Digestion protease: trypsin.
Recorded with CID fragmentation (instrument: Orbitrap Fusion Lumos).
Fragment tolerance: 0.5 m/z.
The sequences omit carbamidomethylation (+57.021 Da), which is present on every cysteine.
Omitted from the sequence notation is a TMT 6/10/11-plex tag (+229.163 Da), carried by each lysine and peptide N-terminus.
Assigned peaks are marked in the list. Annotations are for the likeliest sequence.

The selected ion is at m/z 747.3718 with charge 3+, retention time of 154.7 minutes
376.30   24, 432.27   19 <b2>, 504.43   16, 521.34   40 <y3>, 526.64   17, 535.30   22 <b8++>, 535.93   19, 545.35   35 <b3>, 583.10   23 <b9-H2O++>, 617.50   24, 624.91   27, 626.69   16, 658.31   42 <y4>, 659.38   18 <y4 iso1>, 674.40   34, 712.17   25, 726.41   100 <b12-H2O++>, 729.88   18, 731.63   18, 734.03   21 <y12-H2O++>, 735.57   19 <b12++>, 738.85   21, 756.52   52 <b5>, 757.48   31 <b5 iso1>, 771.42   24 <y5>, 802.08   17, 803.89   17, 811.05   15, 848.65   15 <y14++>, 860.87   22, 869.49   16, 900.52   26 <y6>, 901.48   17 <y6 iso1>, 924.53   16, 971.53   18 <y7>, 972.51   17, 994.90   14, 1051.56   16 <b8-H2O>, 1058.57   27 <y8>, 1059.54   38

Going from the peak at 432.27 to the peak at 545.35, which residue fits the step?
Spacing 113.08 -> leucine or isoleucine (L/I), residue mass 113.08.

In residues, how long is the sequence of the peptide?
17 residues in total.

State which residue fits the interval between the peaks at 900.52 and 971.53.
The separation is 71.01, consistent with alanine (A) at residue mass 71.04.

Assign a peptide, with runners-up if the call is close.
{"SDLPNPDTLSAELHCWR": "firm"}

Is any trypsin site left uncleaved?
No, none.